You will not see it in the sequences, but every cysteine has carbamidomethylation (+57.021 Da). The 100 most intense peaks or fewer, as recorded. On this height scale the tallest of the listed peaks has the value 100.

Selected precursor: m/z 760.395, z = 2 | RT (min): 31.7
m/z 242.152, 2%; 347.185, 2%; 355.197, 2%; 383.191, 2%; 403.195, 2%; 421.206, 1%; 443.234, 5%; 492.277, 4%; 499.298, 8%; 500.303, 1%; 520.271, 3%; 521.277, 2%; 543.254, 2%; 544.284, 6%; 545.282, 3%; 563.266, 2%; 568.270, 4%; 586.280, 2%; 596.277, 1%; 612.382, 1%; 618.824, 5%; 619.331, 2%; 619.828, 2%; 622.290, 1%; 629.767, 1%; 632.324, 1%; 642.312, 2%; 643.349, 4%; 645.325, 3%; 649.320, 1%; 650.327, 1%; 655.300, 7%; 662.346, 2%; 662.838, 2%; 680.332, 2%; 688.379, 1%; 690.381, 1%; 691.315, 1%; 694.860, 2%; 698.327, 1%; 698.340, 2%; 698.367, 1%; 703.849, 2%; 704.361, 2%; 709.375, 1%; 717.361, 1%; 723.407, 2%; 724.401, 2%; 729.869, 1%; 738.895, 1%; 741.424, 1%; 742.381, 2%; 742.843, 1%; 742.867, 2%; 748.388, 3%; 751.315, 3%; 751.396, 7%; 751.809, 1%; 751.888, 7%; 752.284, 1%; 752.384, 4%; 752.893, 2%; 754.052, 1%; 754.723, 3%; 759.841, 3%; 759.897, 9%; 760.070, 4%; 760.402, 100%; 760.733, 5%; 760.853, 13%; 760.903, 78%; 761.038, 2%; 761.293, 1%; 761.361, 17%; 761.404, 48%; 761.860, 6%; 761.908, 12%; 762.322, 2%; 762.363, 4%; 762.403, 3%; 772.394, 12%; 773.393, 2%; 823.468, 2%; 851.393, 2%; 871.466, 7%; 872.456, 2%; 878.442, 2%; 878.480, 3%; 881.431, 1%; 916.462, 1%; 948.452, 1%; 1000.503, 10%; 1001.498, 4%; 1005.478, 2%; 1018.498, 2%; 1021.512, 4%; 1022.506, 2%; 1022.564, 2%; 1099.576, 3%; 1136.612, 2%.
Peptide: GLSYVEVEVTGPNR
How sure: 0.90
Molecular formula: C66H106N18O23
Bond coverage: 7 of 13
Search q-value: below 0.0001
Observed mass: 1518.775 Da
Residues the ladder does not order: G1-Y4, G11-R14
Fragment matches:
443.23 y(4)
544.28 y(5) +T
643.35 y(6) +V
772.39 y(7) +E
871.47 y(8) +V
1000.50 y(9) +E
1099.58 y(10) +V
421.21 b(4)
520.27 b(5) +V
649.32 b(6) +E
748.39 b(7) +V
403.20 b(4)-18
751.40 prec-18^2
751.89 prec-17^2
355.20 internal-VTGP
521.28 b(5) 13C
752.38 prec-17^2 13C
773.39 y(7) 13C
1001.50 y(9) 13C

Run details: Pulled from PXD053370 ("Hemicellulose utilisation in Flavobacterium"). Derived from Flavobacterium sp. F52. Sample details: material: whole cells; medium: minimal A medium with glucose. Digestion protease: trypsin. MS used: Orbitrap Fusion.